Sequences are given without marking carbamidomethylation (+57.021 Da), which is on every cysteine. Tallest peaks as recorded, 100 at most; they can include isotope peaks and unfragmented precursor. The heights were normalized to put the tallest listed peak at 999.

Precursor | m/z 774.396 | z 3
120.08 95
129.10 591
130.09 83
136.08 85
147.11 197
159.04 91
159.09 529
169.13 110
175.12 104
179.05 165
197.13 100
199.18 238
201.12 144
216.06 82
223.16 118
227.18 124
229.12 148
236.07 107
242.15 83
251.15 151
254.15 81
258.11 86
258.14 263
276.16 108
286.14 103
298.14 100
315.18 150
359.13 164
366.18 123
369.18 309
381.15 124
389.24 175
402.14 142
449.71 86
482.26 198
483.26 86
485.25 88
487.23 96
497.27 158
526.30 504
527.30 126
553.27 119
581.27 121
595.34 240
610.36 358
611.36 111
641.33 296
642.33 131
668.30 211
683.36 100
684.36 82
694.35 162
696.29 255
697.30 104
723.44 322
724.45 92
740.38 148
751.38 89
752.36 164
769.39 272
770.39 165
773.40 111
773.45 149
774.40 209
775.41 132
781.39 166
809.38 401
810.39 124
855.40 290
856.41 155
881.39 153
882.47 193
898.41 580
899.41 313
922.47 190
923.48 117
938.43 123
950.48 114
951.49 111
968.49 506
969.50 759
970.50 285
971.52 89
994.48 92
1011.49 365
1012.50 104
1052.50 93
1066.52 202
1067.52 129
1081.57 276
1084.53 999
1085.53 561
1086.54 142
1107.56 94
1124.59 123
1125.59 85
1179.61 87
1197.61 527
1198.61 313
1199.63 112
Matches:
1) [Carbamyl]-N[Deamidated]GWKPVGDLLIDSLQDHIEK | 99%
Chemical formula: C103H161N27O34
Share of listed intensity explained: 65%
Backbone bonds with an ion: 15 of 19
Protein match: Utrophin (UTRN, P46939)
Taxon: Homo sapiens
Measured neutral mass: 2320.166 Da
Order not fixed by the main ion series: K4-D8
Ion assignments:
147.11 → y1
276.16 → y2
389.24 → y3
526.30 → y4
641.33 → y5
769.39 → y6
882.47 → y7
969.50 → y8
485.25 → y8++
1084.53 → y9
1197.61 → y10
159.04 → b1
216.06 → b2
402.14 → b3
898.41 → b8
449.71 → b8++
1011.49 → b9
129.10 → y1-H2O
130.09 → y1-NH3
258.14 → y2-H2O
751.38 → y6-H2O
752.36 → y6-NH3
1066.52 → y9-H2O
1179.61 → y10-H2O
881.39 → b8-NH3
774.40 → prec+++
169.13 → internal-PV-CO
197.13 → internal-PV
199.18 → internal-LL-CO
201.12 → internal-SL
223.16 → internal-HI-CO
227.18 → internal-LL
229.12 → internal-DL
242.15 → internal-LQ
251.15 → internal-HI
254.15 → internal-PVG
286.14 → internal-GDL
315.18 → internal-WK
366.18 → internal-DHI
369.18 → internal-PVGD
381.15 → internal-QDH
482.26 → internal-PVGDL
595.34 → internal-PVGDLL
159.09 → W immonium
483.26 → internal-PVGDL iso1
527.30 → y4 iso1
642.33 → y5 iso1
770.39 → y6 iso1
899.41 → b8 iso1
970.50 → y8 iso1
1012.50 → b9 iso1
1067.52 → y9-H2O iso1
1085.53 → y9 iso1
1086.54 → y9 iso2
1198.61 → y10 iso1

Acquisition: Species: Homo sapiens. Experimental condition: clinical group: histologically normal; time: adult; material: monocytes; extract: basic reversed-phase peptide fractionation; method: basic reversed-phase fractionation, LTQ Orbitrap Elite; fraction: 24. The peptides come from proteins digested with trypsin. Tandem mass spectra were obtained by HCD.